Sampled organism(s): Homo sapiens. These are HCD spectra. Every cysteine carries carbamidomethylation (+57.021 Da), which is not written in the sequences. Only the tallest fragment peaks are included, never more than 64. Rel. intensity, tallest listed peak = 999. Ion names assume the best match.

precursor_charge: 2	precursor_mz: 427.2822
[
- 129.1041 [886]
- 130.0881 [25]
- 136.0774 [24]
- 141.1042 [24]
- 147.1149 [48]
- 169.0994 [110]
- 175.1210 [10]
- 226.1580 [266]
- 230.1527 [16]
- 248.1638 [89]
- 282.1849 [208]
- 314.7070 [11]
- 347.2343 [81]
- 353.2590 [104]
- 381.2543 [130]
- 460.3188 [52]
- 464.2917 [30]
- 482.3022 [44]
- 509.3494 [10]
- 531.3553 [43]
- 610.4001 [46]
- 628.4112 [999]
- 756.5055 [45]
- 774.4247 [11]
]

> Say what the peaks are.
628.41  y6
129.10  y1-H2O
226.16  b2
282.18  internal PAL
381.25  internal PALV
169.10  internal PA
248.16  y2
347.23  y3
460.32  y4
147.11  y1
610.40  y6-H2O
756.51  y7
482.30  internal PALVT
531.36  y5
130.09  y1-NH3
141.10  internal PA-CO
230.15  y2-H2O
314.71  y6++

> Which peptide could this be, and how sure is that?
1) PKPALVTK 0.99

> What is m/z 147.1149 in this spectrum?
That peak, m/z 147.1149, is y1: the last residue (K), charge 1+.